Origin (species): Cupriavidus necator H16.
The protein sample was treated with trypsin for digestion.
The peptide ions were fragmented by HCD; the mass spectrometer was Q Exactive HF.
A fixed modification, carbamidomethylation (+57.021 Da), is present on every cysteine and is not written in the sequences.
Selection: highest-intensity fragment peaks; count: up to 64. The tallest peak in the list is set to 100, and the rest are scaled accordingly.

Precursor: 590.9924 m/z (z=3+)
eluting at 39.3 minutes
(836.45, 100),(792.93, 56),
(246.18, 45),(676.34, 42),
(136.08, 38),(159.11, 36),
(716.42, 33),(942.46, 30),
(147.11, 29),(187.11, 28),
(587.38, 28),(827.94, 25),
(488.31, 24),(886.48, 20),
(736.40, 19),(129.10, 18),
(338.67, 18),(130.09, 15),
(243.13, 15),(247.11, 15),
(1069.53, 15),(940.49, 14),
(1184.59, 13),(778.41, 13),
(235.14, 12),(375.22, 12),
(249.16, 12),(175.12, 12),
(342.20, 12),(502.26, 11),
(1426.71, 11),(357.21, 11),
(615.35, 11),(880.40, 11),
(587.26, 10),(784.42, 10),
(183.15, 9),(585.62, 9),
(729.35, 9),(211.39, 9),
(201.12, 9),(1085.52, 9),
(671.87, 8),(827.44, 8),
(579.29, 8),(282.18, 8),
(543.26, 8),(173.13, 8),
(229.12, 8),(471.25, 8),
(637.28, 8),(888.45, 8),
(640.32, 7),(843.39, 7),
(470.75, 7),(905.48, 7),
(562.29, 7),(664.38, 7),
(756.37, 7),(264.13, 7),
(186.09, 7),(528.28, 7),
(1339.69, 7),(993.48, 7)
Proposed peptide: VSLERQDNLEVLEVK
Confidence: near certain
Lower-ranked matches: none
Theoretical neutral mass: 1769.9523 Da
Error: +1.7 ppm
Bond coverage: 11 of 14
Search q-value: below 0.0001
Protein match: Cell division topological specificity factor (minE, Q0KFI5)
Observed mass: 1769.955 Da
Residues the ladder does not order: R5-N8
Ions assigned: 147.11 (y(1)) | 246.18 (y(2)) | 375.22 (y(3)) | 488.31 (y(4)) | 587.38 (y(5)) | 716.42 (y(6)) | 671.87 (y(11)^2) | 736.40 (y(12)^2) | 792.93 (y(13)^2) | 836.45 (y(14)^2) | 187.11 (b(2)) | 942.46 (b(8)) | 528.28 (b(9)^2) | 1184.59 (b(10)) | 129.10 (y(1)-18) | 130.09 (y(1)-17) | 357.21 (y(3)-18) | 784.42 (y(13)-17^2) | 827.44 (y(14)-18^2) | 827.94 (y(14)-17^2) | 282.18 (b(3)-18) | 159.11 (a(2)) | 173.13 (internal SL-28) | 201.12 (internal SL) | 229.12 (internal EV) | 243.13 (internal LE) | 342.20 (internal LEV) | 471.25 (internal EVLE)